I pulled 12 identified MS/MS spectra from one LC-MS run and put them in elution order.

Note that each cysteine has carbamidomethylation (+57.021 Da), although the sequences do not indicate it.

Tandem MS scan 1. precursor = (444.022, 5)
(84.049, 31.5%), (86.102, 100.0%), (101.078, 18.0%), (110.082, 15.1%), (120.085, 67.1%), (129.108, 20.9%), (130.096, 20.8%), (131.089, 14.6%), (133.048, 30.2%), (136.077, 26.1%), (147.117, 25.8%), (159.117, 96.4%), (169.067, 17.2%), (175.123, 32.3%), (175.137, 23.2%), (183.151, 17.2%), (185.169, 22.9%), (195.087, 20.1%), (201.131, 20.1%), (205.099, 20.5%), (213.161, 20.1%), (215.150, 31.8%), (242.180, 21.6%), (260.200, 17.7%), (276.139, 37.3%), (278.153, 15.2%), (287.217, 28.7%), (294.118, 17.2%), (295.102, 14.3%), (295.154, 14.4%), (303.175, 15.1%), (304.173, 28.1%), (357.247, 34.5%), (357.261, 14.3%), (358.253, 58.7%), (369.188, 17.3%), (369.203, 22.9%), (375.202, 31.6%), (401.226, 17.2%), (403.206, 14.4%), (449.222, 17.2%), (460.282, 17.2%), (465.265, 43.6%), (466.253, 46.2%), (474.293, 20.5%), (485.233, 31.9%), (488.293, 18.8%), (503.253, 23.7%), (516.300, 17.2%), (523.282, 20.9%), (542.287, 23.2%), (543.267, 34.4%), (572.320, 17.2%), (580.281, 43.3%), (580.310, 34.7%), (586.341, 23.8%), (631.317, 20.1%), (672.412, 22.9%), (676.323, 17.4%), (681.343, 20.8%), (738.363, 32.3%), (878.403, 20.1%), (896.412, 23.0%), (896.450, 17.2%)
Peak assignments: y1 +R 175.123, y3 +GH 369.203, y4 +P 466.253, y5 +G 523.282, y6 +G 580.281, y7 +T 681.343, y8 +G 738.363, y10 +GT 896.450, b2 +VI 213.161, b5 +AGF 488.293, y2-NH3 295.154, y4-NH3 449.222, y10-H2O 878.403, a2 185.169, int. AGF 276.139, int. GFV 304.173, int. AGFV 375.202, Y immonium 136.077
Peptide: VIAGFVAQGGCPYGTGTGGPGHR
Confidence: 0.90
Formula: C96H146N30O29S; Measured neutral mass: 2215.074 Da

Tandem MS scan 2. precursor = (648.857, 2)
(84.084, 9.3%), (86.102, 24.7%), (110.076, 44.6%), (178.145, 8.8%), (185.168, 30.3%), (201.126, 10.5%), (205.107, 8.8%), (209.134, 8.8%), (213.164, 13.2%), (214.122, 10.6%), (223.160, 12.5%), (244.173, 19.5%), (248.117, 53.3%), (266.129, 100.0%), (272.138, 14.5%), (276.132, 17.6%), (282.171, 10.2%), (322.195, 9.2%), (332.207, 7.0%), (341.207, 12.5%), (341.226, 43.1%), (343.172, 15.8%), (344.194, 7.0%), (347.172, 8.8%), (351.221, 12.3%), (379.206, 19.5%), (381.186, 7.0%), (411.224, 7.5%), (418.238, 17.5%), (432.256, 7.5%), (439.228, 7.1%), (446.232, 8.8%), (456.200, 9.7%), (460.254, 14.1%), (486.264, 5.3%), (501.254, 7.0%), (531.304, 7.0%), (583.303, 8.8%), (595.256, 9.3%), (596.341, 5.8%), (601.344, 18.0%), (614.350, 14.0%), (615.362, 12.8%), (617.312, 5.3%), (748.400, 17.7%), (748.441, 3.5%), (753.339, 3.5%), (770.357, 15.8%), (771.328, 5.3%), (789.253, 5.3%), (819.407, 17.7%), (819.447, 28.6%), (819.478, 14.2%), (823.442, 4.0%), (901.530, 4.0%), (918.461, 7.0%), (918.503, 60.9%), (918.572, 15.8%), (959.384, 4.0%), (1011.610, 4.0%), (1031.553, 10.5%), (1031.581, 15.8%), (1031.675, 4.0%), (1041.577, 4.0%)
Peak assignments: y6 601.344, y7 +F 748.400, y8 +A 819.447, y9 +V 918.503, y10 +I 1031.581, b3 +GAH 266.129, b4 +I 379.206, y2-NH3 272.138, y3-NH3 343.172, b3-H2O 248.117, b5-H2O 460.254, b6-H2O 531.304, int. AFG 276.132, int. AFGA 347.172
Peptide: GAHIVAFGALANR
Confidence: 0.90
Formula: C58H93N19O15; Measured neutral mass: 1295.699 Da

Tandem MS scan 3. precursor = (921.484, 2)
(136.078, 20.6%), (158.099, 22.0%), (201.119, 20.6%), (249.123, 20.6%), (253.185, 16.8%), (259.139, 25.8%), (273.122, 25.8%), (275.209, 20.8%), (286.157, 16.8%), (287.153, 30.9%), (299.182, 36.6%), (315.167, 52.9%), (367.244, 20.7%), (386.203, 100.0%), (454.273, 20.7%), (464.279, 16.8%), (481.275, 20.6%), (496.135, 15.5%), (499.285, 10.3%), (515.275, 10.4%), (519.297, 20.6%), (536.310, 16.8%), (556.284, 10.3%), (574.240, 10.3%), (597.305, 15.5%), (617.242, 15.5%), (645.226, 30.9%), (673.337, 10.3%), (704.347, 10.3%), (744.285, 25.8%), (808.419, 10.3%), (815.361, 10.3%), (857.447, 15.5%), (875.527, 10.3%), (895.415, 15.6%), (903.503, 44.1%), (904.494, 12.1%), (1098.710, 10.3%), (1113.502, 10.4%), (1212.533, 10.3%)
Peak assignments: y2 +KK 275.209, y10 1098.710, b6 645.226, b7 +V 744.285, b8 +A 815.361, b11 +ALN 1113.502, b12 +V 1212.533, a6 617.242
Peptide: SMSSDHVAALNVELLKK
Confidence: 0.90
Formula: C79H136N22O26S; Measured neutral mass: 1840.953 Da

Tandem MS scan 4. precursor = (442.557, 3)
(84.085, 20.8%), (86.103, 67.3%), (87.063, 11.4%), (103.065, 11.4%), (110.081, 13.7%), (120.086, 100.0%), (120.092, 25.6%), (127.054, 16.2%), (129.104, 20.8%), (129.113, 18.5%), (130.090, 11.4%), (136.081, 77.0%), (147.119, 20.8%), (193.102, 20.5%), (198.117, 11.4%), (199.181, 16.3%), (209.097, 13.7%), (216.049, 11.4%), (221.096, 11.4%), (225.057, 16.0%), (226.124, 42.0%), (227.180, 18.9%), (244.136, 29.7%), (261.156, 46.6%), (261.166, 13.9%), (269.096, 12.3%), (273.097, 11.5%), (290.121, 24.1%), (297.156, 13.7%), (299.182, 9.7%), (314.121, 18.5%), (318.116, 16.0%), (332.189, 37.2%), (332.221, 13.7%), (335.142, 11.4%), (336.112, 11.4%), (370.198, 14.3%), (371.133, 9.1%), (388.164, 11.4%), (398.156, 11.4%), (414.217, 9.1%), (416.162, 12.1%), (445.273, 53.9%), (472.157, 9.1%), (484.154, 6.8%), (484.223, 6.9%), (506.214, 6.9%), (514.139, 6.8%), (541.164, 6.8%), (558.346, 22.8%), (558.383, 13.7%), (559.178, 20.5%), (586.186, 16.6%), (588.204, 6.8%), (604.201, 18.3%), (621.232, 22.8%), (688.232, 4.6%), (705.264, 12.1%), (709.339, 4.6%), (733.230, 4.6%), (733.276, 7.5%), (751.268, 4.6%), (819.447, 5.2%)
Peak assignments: y2 +NK 261.156, y3 +A 332.189, y4 +I 445.273, y5 +L 558.346, y7 +NF 819.447, b3 +DGY 336.112, b6 +GNN 621.232, y1-H2O 129.104, y1-NH3 130.090, y2-NH3 244.136, b3-H2O 318.116, b6-NH3 604.201, b7-NH3 751.268
Peptide: DGYGNNFLIANK
Confidence: 0.99
Formula: C59H88N16O19; Measured neutral mass: 1324.649 Da

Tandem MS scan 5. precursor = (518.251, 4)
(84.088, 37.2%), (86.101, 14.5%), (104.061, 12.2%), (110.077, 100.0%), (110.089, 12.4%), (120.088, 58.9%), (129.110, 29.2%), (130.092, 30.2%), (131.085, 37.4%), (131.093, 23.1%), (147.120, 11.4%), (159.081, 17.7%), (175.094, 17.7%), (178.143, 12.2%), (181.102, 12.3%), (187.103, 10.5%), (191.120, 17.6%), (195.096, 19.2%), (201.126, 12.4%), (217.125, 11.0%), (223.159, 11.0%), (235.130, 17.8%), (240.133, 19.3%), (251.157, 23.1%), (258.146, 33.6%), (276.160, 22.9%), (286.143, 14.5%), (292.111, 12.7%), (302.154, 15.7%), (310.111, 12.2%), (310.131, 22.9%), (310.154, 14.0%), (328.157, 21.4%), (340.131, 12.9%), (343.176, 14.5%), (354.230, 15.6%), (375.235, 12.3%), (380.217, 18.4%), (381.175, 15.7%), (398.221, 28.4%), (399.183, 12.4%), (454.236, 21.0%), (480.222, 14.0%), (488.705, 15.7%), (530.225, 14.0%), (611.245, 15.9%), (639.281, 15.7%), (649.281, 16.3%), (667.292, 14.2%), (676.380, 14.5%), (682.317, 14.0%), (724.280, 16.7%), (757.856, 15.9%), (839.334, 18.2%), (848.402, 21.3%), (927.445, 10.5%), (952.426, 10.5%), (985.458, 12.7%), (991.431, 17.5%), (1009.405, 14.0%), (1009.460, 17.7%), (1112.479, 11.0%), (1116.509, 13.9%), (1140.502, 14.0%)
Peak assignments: y1 +K 147.120, y2 +E 276.160, y3 +V 375.235, y6 +LGM 676.380, y8 +GD 848.402, y9 +H 985.458, y10 +M 1116.509, y14 2+ 757.856, b2 +SA 159.081, y1-NH3 130.092, y2-H2O 258.146, a2 131.085
Peptide: SAFLHPTEAMHGDLGMVEK
Confidence: 0.90
Formula: C90H140N24O28S2; Measured neutral mass: 2068.975 Da

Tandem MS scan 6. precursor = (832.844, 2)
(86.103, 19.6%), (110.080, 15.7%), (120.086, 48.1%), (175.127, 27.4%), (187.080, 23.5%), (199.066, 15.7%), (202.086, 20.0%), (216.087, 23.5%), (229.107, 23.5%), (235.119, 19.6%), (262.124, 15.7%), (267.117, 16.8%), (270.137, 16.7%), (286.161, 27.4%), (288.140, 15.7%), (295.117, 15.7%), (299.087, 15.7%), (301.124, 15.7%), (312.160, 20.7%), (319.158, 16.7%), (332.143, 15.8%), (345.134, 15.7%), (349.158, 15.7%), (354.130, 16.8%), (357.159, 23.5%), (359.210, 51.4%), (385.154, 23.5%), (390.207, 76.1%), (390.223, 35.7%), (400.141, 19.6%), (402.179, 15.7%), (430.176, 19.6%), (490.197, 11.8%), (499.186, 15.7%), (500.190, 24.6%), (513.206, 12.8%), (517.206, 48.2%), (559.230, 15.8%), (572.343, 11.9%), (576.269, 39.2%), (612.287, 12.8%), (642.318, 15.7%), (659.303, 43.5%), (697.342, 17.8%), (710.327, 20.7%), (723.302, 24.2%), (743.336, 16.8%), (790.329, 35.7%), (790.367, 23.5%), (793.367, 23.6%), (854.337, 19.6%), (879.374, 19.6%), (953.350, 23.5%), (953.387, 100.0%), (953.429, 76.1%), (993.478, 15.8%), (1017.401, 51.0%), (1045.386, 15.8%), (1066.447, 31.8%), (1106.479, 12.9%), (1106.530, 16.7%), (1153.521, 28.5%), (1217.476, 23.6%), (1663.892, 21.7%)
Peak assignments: y4 390.207, y6 +AD 576.269, y7 +M[Oxidation] 723.302, y8 +M 854.337, y9 +Y 1017.401, y7-CH4SO 659.303, y11-CH4SO 1153.521, b5-H2O 517.206
Peptide: EGFNSIYMM[Oxidation]ADSGAR
Confidence: 0.85
Formula: C69H105N19O25S2; Measured neutral mass: 1663.673 Da

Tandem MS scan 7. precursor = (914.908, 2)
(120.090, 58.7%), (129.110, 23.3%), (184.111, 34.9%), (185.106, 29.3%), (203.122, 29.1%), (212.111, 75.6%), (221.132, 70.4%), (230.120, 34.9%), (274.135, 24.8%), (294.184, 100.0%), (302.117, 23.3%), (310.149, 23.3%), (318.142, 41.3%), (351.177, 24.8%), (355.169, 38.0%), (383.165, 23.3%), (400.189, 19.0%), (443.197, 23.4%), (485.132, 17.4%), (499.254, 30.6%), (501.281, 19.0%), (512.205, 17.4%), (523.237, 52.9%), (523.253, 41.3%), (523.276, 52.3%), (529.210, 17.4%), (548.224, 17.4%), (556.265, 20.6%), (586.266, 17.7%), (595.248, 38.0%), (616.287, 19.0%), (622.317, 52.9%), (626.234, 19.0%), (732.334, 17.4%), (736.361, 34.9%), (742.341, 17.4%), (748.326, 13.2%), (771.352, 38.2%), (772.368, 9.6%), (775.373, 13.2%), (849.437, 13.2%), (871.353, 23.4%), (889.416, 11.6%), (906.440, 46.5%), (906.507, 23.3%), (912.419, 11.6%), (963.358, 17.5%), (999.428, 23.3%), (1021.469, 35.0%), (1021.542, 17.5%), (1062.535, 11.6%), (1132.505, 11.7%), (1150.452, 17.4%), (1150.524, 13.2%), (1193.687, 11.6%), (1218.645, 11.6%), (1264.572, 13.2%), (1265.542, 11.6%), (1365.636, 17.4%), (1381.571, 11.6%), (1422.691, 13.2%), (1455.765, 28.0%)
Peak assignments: y2 +FK 294.184, y5 +GGD 523.253, y6 +V 622.317, y10 1021.469, y11 +E 1150.524, y12 +N 1264.572, y13 +T 1365.636, b3 +GAT 230.120, y9-H2O 889.416, y11-H2O 1132.505, b3-H2O 212.111, precursor-NH3 2+ 906.440, int. NGLD 400.189
Peptide: GATFSTNENGLDVGGDFK
Confidence: 0.90
Formula: C78H117N21O30; Measured neutral mass: 1827.801 Da

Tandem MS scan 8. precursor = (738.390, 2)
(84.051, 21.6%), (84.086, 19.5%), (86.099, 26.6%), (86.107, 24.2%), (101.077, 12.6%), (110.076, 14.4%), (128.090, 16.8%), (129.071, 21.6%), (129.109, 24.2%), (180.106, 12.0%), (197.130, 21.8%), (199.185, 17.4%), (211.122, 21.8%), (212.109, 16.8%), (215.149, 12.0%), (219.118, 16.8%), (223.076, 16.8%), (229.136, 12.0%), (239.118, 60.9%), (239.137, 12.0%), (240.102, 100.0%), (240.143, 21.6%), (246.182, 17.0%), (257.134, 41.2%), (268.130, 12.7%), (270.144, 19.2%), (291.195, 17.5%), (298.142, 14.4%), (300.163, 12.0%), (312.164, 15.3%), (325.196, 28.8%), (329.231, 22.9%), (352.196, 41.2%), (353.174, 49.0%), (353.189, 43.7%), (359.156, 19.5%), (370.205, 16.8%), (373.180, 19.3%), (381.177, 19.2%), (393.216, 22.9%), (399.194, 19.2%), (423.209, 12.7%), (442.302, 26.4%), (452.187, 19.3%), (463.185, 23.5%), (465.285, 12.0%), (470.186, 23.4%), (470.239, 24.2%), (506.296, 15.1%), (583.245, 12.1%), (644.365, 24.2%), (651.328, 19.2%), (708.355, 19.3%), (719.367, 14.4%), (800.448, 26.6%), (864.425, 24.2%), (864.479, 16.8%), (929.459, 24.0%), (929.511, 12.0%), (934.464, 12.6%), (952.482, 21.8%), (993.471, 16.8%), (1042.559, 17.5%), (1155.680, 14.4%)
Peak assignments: y2 +VK 246.182, y3 +M[Oxidation] 393.216, y4 +L 506.296, y6 +SD 708.355, y8 +GV 864.425, y9 +E 993.471, b2 +QQ 257.134, b3 +L 370.205, y4-CH4SO 442.302, y6-CH4SO 644.365, y8-CH4SO 800.448, y10-CH4SO 1042.559, b2-H2O 239.118, b2-NH3 240.102, b3-H2O 352.196, b3-NH3 353.189, b4-H2O 465.285, b6-H2O 651.328, b9-H2O 952.482, a2 229.136, int. GVSD 359.156, int. SDLM[Oxidation] 463.185
Peptide: QQLIEGVSDLM[Oxidation]VK
Confidence: 0.99
Formula: C63H110N16O22S; Measured neutral mass: 1474.765 Da

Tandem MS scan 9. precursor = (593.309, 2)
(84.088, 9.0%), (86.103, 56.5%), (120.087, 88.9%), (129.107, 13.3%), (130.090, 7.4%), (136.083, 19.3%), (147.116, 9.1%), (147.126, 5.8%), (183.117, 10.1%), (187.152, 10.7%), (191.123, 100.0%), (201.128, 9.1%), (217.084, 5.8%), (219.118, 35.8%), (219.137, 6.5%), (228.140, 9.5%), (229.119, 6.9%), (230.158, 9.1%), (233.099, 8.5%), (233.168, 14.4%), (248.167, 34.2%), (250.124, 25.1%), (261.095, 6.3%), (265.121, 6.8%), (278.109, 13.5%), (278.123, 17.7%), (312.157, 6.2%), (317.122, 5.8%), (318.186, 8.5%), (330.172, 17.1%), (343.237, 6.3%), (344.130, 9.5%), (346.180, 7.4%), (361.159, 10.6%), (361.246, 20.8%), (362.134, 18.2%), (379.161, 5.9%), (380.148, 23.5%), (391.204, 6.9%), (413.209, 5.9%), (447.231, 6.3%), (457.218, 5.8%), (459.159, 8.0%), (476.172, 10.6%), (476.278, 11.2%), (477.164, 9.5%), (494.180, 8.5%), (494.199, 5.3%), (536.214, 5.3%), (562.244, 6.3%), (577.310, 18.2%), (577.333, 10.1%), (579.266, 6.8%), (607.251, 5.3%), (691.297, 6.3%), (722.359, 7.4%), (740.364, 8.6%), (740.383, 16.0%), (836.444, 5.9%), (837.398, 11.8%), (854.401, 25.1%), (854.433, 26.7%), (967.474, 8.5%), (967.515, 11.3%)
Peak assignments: y1 +K 147.116, y2 +T 248.167, y3 +L 361.246, y4 +D 476.278, y5 +T 577.310, y6 +Y 740.383, y7 +N 854.433, y8 +I 967.515, b2 +AF 219.118, y1-NH3 130.090, y2-H2O 230.158, y3-H2O 343.237, y6-H2O 722.359, y7-H2O 836.444, y7-NH3 837.398, a2 191.123, int. TDL-H2O 312.157, int. TDL 330.172, int. NYT-H2O 361.159, int. YTD-H2O 362.134, int. NYT 379.161, int. YTD 380.148, int. INY 391.204, int. NYTD 494.199
Peptide: AFINYTDLTK
Confidence: 0.99
Formula: C55H84N12O17; Measured neutral mass: 1184.603 Da

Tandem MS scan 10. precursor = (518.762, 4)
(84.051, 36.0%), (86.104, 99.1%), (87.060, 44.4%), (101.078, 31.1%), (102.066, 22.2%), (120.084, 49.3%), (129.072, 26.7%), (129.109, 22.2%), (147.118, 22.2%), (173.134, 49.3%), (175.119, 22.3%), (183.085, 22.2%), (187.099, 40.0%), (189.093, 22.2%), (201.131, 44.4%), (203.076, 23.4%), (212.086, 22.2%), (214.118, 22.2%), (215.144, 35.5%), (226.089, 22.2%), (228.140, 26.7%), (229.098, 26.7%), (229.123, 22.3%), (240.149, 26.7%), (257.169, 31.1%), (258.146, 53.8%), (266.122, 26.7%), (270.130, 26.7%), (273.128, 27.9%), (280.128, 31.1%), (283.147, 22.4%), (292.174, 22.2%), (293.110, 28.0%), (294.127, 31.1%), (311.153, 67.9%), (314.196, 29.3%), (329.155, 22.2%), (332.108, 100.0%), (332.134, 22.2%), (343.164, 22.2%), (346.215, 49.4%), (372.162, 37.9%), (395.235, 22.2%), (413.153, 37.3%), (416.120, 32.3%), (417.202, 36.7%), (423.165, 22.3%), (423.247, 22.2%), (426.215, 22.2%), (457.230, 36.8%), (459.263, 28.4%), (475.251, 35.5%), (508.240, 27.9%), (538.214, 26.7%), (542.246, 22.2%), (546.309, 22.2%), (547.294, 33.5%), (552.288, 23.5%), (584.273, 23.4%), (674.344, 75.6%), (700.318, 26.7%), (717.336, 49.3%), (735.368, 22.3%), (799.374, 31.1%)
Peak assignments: y1 +K 147.118, y3 +AQ 346.215, y4 +E 475.251, y6 +NQ 717.336, b3 +TDD 332.108, y2-NH3 258.146, y4-H2O 457.230, y4-H2O 2+ 229.123, y6-NH3 700.318, y7-NH3 799.374, a2 189.093, int. NVE 343.164
Peptide: TDDLELNNVEIVNQEAQK
Confidence: 0.90
Formula: C86H142N24O35; Measured neutral mass: 2071.019 Da

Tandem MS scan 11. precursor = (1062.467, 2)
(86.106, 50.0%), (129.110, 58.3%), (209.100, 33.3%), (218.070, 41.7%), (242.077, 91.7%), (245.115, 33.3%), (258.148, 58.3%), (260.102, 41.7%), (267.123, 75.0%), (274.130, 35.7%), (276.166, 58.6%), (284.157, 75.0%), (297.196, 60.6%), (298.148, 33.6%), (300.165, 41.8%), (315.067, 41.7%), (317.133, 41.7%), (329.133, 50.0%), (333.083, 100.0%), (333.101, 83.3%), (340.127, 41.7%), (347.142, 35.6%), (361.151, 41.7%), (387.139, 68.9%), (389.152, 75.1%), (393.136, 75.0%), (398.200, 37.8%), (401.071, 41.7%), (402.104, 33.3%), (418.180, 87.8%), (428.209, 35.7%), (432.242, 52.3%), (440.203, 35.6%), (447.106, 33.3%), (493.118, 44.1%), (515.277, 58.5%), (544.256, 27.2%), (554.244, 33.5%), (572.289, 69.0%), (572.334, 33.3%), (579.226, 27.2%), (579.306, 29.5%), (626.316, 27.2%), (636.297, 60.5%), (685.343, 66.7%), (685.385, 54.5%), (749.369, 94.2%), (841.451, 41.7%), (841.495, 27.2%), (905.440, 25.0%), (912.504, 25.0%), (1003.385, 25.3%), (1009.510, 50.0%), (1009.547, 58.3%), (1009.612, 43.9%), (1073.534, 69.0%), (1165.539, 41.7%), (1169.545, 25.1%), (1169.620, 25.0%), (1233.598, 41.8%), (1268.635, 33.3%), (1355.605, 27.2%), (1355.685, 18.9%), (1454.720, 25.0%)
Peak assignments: y2 +EK 276.166, y4 +GV 432.242, y6 +GM[Oxidation] 636.297, y7 +L 749.369, y9 +GV 905.440, y11 +PA 1073.534, y12 +C 1233.598, b3 +GCD 333.083, y2-H2O 258.148, y5-CH4SO 515.277, y7-CH4SO 685.385, y10-CH4SO 912.504, y11-CH4SO 1009.547, y14-CH4SO 1355.685, b3-H2O 315.067
Peptide: GCDICVSVCPAGVLGM[Oxidation]GVEK
Confidence: 0.90
Formula: C86H146N24O30S4; Measured neutral mass: 2122.919 Da

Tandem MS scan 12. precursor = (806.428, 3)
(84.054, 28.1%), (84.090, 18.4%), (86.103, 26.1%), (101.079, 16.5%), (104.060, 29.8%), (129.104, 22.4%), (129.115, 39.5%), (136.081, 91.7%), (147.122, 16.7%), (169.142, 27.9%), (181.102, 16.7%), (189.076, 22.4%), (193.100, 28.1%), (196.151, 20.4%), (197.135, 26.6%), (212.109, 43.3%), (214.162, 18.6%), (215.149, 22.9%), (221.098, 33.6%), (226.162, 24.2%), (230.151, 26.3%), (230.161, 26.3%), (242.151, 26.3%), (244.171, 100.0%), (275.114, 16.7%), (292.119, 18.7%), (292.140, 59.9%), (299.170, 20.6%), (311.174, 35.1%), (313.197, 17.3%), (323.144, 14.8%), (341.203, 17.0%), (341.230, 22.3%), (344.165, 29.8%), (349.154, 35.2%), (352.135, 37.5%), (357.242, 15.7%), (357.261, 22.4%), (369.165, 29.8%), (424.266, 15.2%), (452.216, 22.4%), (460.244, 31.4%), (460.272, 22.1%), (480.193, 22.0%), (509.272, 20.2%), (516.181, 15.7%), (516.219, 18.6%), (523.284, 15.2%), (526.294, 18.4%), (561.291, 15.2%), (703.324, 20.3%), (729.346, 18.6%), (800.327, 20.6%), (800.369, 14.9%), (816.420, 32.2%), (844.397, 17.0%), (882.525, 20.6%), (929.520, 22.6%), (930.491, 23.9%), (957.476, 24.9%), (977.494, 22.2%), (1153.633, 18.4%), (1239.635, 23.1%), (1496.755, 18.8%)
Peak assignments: y2 +PK 244.171, y3 +L 357.242, y8 882.525, y11 +GDV 1153.633, y14 +PVM[Oxidation] 1496.755, b2 +MG 189.076, b3 +Y 352.135, b4 +Q 480.193, y1-H2O 129.104, b15-H2O 2+ 816.420
Peptide: MGYQIVTKPVM[Oxidation]GDVNAIQVLPK
Confidence: 0.90
Formula: C108H181N27O31S2; Measured neutral mass: 2416.262 Da

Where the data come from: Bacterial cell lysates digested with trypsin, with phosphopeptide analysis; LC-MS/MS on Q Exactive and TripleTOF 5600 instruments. Recorded for this sample: organism: Helicobacter pylori. Peptides were generated by digestion with trypsin.